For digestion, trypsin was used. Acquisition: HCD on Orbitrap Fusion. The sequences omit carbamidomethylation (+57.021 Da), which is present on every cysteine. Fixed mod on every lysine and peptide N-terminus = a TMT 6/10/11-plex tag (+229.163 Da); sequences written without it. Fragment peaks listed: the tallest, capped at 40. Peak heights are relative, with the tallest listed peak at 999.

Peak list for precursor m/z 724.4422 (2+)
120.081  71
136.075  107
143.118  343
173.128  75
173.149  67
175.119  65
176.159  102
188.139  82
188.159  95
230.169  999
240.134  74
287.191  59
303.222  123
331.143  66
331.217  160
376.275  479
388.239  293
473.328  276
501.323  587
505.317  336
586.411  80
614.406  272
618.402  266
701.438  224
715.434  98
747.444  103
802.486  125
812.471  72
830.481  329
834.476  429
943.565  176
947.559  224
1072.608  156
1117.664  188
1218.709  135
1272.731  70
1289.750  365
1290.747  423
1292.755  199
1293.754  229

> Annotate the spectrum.
230.169 whole tag | 303.222 a1 | 331.217 b1 | 376.275 y1 | 388.239 b2 | 473.328 a3 | 501.323 b3 | 505.317 y2 | 586.411 a4 | 614.406 b4 | 618.402 y3 | 701.438 b5 | 715.434 p-H2O^2 | 747.444 y4 | 802.486 a6 | 812.471 b6-H2O | 830.481 b6 | 834.476 y5 | 943.565 b7 | 947.559 y6 | 1072.608 b8 | 1117.664 y8

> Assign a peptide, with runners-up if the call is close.
TGLISELEK
Probability correct: 99%